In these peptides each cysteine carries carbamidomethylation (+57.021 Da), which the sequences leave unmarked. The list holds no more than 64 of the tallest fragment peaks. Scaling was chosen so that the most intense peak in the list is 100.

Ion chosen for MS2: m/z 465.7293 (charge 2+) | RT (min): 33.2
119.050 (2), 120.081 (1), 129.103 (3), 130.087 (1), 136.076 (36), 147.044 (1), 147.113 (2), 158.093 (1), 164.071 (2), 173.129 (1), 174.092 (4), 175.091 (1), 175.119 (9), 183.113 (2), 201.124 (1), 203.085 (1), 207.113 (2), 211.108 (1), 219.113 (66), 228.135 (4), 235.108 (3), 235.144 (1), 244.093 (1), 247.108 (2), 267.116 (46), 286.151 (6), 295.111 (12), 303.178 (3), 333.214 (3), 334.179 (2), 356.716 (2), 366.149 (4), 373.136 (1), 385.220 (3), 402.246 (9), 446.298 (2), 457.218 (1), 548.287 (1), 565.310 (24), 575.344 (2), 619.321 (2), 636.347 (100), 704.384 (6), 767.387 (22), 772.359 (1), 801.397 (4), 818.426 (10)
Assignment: YMAYVQR
Match probability: 0.99
Next best: -
Modifications: none | Precursor error: +1.2 ppm | Cleavages seen: 6 of 6 | Source protein: Protein OS-9 (OS9, Q13438) | Taxon: Homo sapiens | Order taken from the database: none
Fragment assignments: 636.347 = y5, 267.116 = a2, 136.076 = Imm-Y, 565.310 = y4, 767.387 = y6, 295.111 = b2, 402.246 = y3, 175.119 = y1, 286.151 = y2-NH3, 366.149 = b3, 228.135 = int. VQ, 235.108 = int. AY, 303.178 = y2, 385.220 = y3-NH3, 619.321 = y5-NH3, 207.113 = int. AY-CO, 334.179 = int. AYV, 203.085 = int. MA, 175.091 = int. MA-CO, 548.287 = y4-NH3, 457.218 = p-NH3(2+), 158.093 = y1-NH3

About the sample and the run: Source species: Homo sapiens. Dissociation method: HCD.